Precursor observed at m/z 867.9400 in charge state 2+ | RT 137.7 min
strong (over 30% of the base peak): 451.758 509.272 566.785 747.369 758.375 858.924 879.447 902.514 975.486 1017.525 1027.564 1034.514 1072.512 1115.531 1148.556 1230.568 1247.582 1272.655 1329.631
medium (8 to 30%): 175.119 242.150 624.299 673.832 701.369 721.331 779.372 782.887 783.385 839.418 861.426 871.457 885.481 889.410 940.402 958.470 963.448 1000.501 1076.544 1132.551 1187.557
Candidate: GLAFVDDDSLEEIRR (confidence 0.99)
Mods: none
Calculated monoisotopic mass: 1733.8584 Da
Precursor error: +4.0 ppm
Bonds covered: 8 of 14
From protein: glutamine--tRNA ligase (BN1205_007070, B6KTZ0)
Protein's organism: Toxoplasma gondii
Observed mass: 1733.865 Da
Marked peaks: 175.119 [y1], 902.514 [y7], 451.758 [y7 2+], 1017.525 [y8], 509.272 [y8 2+], 1132.551 [y9], 566.785 [y9 2+], 1247.582 [y10], 624.299 [y10 2+], 673.832 [y11 2+], 747.369 [y12 2+], 782.887 [y13 2+], 242.150 [b3], 885.481 [y7-NH3], 1000.501 [y8-NH3], 1115.531 [y9-NH3], 1230.568 [y10-NH3], 1329.631 [y11-NH3], 858.924 [parent-H2O 2+], 783.385 [y13 2+ iso1]

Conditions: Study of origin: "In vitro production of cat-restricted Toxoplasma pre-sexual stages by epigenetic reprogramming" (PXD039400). Species in the dataset: Homo sapiens and Toxoplasma gondii RH. Sample details: strain: RH AP2XII-1 mAID / AP2XI-2 mAID; material: infected human foreskin fibroblast cells; genotype: AP2XII-1 and AP2XI-2 conditional double knockdown (auxin-inducible degron); treatment: indole-3-acetic acid (AP2 depletion); time: 48 h; medium: DMEM with 10% fetal bovine serum. For digestion, trypsin was used. Instrument for these spectra: Q Exactive HF.